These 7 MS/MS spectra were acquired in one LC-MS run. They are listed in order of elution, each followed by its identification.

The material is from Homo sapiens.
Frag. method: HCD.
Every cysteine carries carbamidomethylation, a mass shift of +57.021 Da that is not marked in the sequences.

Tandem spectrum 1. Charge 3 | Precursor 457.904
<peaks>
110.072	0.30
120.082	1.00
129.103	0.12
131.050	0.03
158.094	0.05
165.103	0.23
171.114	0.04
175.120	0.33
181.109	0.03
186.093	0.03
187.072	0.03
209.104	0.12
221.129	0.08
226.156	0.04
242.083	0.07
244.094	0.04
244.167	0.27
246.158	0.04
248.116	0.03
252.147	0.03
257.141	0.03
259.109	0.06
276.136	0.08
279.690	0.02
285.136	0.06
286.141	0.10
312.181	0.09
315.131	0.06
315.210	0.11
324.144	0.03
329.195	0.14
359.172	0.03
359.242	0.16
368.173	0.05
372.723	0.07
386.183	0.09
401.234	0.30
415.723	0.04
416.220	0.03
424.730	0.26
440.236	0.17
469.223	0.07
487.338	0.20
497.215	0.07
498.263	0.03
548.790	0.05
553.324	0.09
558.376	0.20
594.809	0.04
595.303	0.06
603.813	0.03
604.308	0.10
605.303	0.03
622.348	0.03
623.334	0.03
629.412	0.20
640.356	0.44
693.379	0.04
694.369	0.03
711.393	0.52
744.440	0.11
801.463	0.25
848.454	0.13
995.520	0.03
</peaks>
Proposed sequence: FQTFHASLQHR - 0.99
Formula: C62H90N20O16
Theoretical neutral mass: 1370.6844 Da
Intensity explained: 57%
Cleavages seen: 9 of 10
Protein match: Archaemetzincin-1 (AMZ1, Q400G9)
Residues whose order the peaks leave open: F1-Q2
Peak assignments: imm H = 110.072, imm F = 120.082, y1-17 = 158.094, y1 = 175.120, int(HA-28) = 181.109, int(HA) = 209.104, int(FH-28) = 257.141, b2-17 = 259.109, b2 = 276.136, int(FH) = 285.136, y2 = 312.181, b3-18 = 359.172, int(TFH-18) = 368.173, int(TFH) = 386.183, y7-18^2+ = 415.723, y7-17^2+ = 416.220, y7^2+ = 424.730, y3 = 440.236, y8^2+ = 498.263, y9^2+ = 548.790, y4 = 553.324, y10-18^2+ = 603.813, y10-17^2+ = 604.308, y5-18 = 622.348, y5-17 = 623.334, y5 = 640.356, y6-18 = 693.379, y6-17 = 694.369, y6 = 711.393, y7 = 848.454, y8 = 995.520

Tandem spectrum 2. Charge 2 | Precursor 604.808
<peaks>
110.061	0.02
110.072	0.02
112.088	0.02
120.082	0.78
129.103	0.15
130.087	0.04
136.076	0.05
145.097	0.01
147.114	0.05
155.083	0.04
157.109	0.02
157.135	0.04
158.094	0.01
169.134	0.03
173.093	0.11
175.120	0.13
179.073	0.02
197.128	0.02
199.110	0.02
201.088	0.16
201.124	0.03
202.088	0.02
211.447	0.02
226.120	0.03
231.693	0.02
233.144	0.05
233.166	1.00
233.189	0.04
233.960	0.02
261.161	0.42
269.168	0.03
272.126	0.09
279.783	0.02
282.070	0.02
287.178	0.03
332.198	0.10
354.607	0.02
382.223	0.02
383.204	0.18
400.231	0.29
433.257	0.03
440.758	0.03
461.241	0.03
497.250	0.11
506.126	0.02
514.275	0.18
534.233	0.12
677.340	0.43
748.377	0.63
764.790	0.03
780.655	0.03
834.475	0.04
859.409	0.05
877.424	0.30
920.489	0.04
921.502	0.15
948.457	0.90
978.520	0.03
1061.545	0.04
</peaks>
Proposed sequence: FLAEAYNPQR - 0.99
Formula: C55H81N15O16
Theoretical neutral mass: 1207.5986 Da
Intensity explained: 82%
Cleavages seen: 8 of 9
Protein match: Archaemetzincin-1 (AMZ1, Q400G9)
Residues whose order the peaks leave open: P8-Q9
Peak assignments: imm R-17 = 112.088, imm F = 120.082, imm Y = 136.076, y1-18 = 157.109, y1-17 = 158.094, int(AE-28) = 173.093, y1 = 175.120, int(AE) = 201.088, int(PQ) = 226.120, a2 = 233.166, b2 = 261.161, int(AEA) = 272.126, b3 = 332.198, y3-18 = 382.223, y3-17 = 383.204, y3 = 400.231, b4 = 461.241, y4-17 = 497.250, y4 = 514.275, y5 = 677.340, y6 = 748.377, y7-18 = 859.409, y7 = 877.424, y8 = 948.457, y9 = 1061.545

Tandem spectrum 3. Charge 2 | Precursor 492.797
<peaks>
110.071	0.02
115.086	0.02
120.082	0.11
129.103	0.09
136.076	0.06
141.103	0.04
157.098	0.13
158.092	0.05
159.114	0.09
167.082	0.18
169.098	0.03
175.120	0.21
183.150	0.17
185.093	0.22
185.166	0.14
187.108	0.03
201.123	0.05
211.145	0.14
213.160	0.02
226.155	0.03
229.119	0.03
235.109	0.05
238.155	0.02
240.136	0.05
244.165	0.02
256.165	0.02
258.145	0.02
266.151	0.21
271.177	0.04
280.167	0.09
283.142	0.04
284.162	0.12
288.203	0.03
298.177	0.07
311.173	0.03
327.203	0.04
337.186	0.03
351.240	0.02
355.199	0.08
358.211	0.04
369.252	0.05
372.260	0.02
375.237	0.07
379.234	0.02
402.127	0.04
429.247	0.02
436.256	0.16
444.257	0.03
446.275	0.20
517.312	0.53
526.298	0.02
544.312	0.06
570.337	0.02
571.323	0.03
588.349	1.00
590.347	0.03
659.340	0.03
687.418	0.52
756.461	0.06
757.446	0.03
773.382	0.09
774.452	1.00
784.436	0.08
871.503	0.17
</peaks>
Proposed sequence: LPSVAAASIR - 0.99
Formula: C43H77N13O13
Theoretical neutral mass: 983.5764 Da
Intensity explained: 81%
Cleavages seen: 9 of 9
Protein match: Archaemetzincin-1 (AMZ1, Q400G9)
Residues whose order the peaks leave open: none
Peak assignments: int(PS-28) = 157.098, y1-17 = 158.092, int(SV-28) = 159.114, int(PS-18) = 167.082, int(SV-18) = 169.098, y1 = 175.120, a2 = 183.150, int(PS) = 185.093, int(SV) = 187.108, int(SI) = 201.123, b2 = 211.145, int(SVA-18) = 240.136, int(SVA) = 258.145, int(PSV-18) = 266.151, y2-17 = 271.177, b3-18 = 280.167, int(PSV) = 284.162, y2 = 288.203, b3 = 298.177, int(PSVA) = 355.199, y3-17 = 358.211, y3 = 375.237, b4-18 = 379.234, y4-17 = 429.247, y9^2+ = 436.256, y4 = 446.275, y5 = 517.312, y6-18 = 570.337, y6-17 = 571.323, y6 = 588.349, y7 = 687.418, y8 = 774.452, y9 = 871.503

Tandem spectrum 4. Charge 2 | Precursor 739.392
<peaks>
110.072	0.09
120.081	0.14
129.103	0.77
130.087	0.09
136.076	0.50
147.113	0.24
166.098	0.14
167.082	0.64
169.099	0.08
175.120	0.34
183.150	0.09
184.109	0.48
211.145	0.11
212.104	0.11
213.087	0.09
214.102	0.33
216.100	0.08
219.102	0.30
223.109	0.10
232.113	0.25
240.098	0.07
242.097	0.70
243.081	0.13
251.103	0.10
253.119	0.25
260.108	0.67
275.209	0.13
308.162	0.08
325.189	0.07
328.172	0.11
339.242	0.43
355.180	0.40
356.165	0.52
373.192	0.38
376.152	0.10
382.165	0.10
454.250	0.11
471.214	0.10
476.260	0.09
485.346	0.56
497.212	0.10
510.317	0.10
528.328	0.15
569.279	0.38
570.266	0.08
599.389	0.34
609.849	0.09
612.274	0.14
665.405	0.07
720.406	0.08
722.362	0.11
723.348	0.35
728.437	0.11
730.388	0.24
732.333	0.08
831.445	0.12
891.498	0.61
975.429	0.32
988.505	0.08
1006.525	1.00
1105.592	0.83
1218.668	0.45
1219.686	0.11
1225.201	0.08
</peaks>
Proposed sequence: QMIVDYENPLKK - 0.99
Formula: C66H108N16O20S
Theoretical neutral mass: 1476.7647 Da
Intensity explained: 70%
Cleavages seen: 9 of 11
Protein match: Nck-associated protein 1 (NCKAP1, Q9Y2A7)
Residues whose order the peaks leave open: Q1-M2, P9-L10
Peak assignments: y1-18 = 129.103, y1-17 = 130.087, imm Y = 136.076, y1 = 147.113, int(PL-28) = 183.150, int(NP-28) = 184.109, int(PL) = 211.145, int(NP) = 212.104, a2 = 232.113, b2-18 = 242.097, b2-17 = 243.081, b2 = 260.108, y2 = 275.209, int(NPL) = 325.189, int(PLK) = 339.242, b3-18 = 355.180, b3-17 = 356.165, b3 = 373.192, b4-18 = 454.250, y4 = 485.346, b5-18 = 569.279, b5-17 = 570.266, y5 = 599.389, y6 = 728.437, prec-18^2+ = 730.388, y7 = 891.498, b8-18 = 975.429, y8-18 = 988.505, y8 = 1006.525, y9 = 1105.592, y10 = 1218.668

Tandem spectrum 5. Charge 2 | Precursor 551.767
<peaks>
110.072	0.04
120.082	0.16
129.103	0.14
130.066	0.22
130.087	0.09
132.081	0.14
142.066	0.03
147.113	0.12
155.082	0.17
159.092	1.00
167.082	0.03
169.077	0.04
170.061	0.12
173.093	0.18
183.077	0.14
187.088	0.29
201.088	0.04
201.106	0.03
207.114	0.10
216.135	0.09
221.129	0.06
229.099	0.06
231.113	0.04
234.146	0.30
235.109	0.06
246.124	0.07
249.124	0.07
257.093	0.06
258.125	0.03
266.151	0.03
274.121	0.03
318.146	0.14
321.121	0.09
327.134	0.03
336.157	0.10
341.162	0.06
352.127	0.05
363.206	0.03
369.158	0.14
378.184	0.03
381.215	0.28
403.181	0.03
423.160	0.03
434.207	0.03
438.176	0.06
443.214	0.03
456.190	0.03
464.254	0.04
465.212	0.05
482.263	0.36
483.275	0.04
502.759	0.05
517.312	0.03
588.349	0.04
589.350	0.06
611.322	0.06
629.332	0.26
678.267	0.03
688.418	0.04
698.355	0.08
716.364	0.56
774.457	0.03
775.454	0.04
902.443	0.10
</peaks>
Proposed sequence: EAWSFTFSK - 0.99
Formula: C53H71N11O15
Theoretical neutral mass: 1101.5131 Da
Intensity explained: 70%
Cleavages seen: 7 of 8
Protein match: Archaemetzincin-1 (AMZ1, Q400G9)
Residues whose order the peaks leave open: E1-A2
Peak assignments: imm F = 120.082, y1-18 = 129.103, y1-17 = 130.087, y1 = 147.113, imm W = 159.092, a2 = 173.093, b2-18 = 183.077, b2 = 201.088, int(SF-28) = 207.114, y2-18 = 216.135, int(FT-28) = 221.129, int(FT-18) = 231.113, y2 = 234.146, int(SF) = 235.109, int(WS-28) = 246.124, int(FT) = 249.124, int(AW) = 258.125, int(WS) = 274.121, int(SFT-18) = 318.146, int(SFT) = 336.157, y3-18 = 363.206, b3-18 = 369.158, y3 = 381.215, y7-17^2+ = 443.214, b4-18 = 456.190, y4-18 = 464.254, y4 = 482.263, y5-18 = 611.322, y5 = 629.332, y6-18 = 698.355, y6 = 716.364, y7 = 902.443

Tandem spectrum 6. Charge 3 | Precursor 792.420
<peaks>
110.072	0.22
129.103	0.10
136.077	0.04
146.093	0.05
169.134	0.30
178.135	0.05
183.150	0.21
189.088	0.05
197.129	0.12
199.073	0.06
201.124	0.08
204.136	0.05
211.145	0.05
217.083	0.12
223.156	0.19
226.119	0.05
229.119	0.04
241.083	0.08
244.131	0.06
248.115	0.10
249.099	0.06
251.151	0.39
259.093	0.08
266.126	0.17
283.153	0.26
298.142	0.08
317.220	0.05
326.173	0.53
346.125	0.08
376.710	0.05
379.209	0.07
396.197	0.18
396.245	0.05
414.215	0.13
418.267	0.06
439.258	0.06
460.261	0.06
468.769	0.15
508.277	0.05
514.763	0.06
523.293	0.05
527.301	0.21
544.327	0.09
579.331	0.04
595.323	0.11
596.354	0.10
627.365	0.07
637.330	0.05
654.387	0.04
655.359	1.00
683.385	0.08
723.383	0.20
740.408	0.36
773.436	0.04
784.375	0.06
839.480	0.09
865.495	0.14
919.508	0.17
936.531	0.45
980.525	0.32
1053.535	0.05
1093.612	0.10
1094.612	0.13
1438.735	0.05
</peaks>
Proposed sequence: HIYLQPIDLSEEPVGSSLLHQ - 0.90
Formula: C107H167N27O34
Theoretical neutral mass: 2374.2169 Da
Intensity explained: 64%
Cleavages seen: 9 of 20
Protein match: Archaemetzincin-1 (AMZ1, Q400G9)
Residues whose order the peaks leave open: H1-I2, S10-E12, P13-Q21
Peak assignments: imm H = 110.072, imm Y = 136.077, int(PV-28) = 169.134, int(PI-28) = 183.150, int(SE-28) = 189.088, int(PV) = 197.129, int(SE-18) = 199.073, int(LS) = 201.124, int(PI) = 211.145, int(SE) = 217.083, a2 = 223.156, int(QP) = 226.119, int(ID) = 229.119, int(EE-18) = 241.083, b2 = 251.151, int(EE) = 259.093, y2-18 = 266.126, int(PID) = 326.173, int(SEE) = 346.125, b6^2+ = 376.710, y3-18 = 379.209, b3 = 414.215, int(PIDL) = 439.258, y9-18^2+ = 460.261, b4 = 527.301, y5-18 = 579.331, a5 = 627.365, b5 = 655.359, y7-18 = 723.383, b7 = 865.495, y9-18 = 919.508, b8 = 980.525, b9 = 1093.612, b12 = 1438.735
Further peaks fit a co-eluting peptide: KDFVSEAYLITLGK/2 at m/z 792.44, with y2 = 204.136, b2 = 244.131, y3 = 317.220, y4 = 418.267, b9 = 1053.535, y10 = 1094.612

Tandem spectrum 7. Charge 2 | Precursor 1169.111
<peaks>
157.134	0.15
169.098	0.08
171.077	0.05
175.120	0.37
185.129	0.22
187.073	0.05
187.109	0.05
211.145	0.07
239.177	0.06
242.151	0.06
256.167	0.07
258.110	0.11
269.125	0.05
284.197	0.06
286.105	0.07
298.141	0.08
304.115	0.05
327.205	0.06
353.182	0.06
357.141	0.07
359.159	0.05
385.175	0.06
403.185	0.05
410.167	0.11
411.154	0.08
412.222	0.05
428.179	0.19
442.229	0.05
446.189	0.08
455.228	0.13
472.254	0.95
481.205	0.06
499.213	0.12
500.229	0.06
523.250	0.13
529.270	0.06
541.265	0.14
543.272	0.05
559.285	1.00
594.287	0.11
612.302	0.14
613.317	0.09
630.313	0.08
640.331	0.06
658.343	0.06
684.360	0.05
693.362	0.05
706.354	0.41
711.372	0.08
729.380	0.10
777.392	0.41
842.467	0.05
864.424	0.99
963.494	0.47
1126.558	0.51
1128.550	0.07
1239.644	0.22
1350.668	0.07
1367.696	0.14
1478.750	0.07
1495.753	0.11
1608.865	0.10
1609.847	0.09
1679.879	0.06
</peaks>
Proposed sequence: ALVSTDAALQQLYVSAFSPAER - 0.99
Formula: C104H165N27O34
Theoretical neutral mass: 2336.2012 Da
Intensity explained: 76%
Cleavages seen: 15 of 21
Protein match: Archaemetzincin-1 (AMZ1, Q400G9)
Residues whose order the peaks leave open: A1-L2, S4-A7, P19-E21
Peak assignments: a2 = 157.134, int(PA) = 169.098, y1 = 175.120, b2 = 185.129, int(DA) = 187.073, int(VS) = 187.109, int(LQ) = 242.151, int(AAL) = 256.167, int(DAA) = 258.110, b3 = 284.197, int(STD-18) = 286.105, int(PAE) = 298.141, int(STD) = 304.115, int(TDAA) = 359.159, int(SPAE) = 385.175, int(VSTD) = 403.185, y4-17 = 455.228, y4 = 472.254, y5 = 559.285, b7-18 = 640.331, b7 = 658.343, y12^2+ = 684.360, y6 = 706.354, b8-18 = 711.372, b8 = 729.380, y7 = 777.392, b9 = 842.467, y8 = 864.424, y9 = 963.494, y10 = 1126.558, y11 = 1239.644, y12-17 = 1350.668, y12 = 1367.696, y13 = 1495.753, y15 = 1679.879